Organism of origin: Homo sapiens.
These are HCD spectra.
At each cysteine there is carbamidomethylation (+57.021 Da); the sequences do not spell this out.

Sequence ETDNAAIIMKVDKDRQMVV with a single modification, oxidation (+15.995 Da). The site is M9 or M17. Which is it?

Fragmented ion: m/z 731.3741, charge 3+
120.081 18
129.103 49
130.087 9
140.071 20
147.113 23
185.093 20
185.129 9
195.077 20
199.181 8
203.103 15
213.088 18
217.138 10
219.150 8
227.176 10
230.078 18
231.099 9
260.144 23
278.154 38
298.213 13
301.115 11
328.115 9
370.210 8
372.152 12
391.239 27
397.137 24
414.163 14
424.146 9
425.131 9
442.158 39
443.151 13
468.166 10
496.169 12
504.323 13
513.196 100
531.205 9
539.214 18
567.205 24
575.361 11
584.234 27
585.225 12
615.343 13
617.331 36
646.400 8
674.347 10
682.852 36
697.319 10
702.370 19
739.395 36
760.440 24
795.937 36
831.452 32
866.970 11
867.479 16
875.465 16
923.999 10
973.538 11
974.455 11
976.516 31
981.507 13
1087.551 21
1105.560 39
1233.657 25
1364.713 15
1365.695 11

ETDNAAIIMKVDKDRQM(+15.99)VV, modified at M17. Agreement with y10++ at 617.331, y9 at 1105.560 and y10 at 1233.657 is found for M17 but not for M9.

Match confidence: 0.99
Interpreted peaks:
185.129,int(AI)
199.181,int(II-CO)
203.103,a2
213.088,b2-H2O
227.176,int(II)
230.078,int(DN)
231.099,b2
260.144,int(MK)
298.213,int(AII)
301.115,int(DNA)
328.115,b3-H2O
370.210,int(NAAI)
372.152,int(DNAA)
442.158,b4-H2O
513.196,b5-H2O
531.205,b5
584.234,b6-H2O
585.225,b6-NH3
617.331,y10++
674.347,y11-NH3++
682.852,y11++
697.319,b7-H2O
739.395,y12++
795.937,y13++
831.452,y14++
866.970,y15++
867.479,y15++ isotope
923.999,y16++
981.507,y17++
1087.551,b10
1105.560,y9
1233.657,y10
1364.713,y11